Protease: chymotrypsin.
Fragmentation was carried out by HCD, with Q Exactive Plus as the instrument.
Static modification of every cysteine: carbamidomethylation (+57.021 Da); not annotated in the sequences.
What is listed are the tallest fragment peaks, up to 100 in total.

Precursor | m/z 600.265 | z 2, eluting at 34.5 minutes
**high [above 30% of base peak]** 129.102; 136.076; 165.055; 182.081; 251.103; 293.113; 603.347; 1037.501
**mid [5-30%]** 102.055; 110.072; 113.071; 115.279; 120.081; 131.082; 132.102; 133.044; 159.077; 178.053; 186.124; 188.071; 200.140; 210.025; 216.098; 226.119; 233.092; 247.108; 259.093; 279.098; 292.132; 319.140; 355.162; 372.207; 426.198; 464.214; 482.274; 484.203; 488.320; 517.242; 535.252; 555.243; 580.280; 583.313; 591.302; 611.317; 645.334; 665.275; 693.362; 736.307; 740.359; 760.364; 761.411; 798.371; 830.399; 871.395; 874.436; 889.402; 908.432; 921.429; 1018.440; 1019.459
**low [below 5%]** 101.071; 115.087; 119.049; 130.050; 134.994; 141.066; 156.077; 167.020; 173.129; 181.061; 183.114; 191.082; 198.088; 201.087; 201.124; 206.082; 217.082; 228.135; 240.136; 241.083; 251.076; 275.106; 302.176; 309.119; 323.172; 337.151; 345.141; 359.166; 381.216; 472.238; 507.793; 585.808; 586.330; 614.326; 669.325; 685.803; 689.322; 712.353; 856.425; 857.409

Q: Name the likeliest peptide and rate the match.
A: DYGKAPGAEEY
Assignment confidence: secure

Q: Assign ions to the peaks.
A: y1 at 182.08, y6 at 665.28, y7 at 736.31, y9 at 921.43, b2 at 279.10, b4 at 464.21, b5 at 535.25, b7 at 689.32, b8 at 760.36, b9 at 889.40, b10 at 1018.44, y2-H2O at 293.11, b5-H2O at 517.24, b9-H2O at 871.40, a2 at 251.10, APG internal at 226.12, PGAE internal at 355.16, PGAEE internal at 484.20, imm. E at 102.06, imm. Y at 136.08

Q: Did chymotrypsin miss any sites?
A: The number of missed sites is 1: after Y2.

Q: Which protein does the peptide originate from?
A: 2',3'-cyclic-nucleotide 3'-phosphodiesterase (CNP, P09543), residues 258 to 268.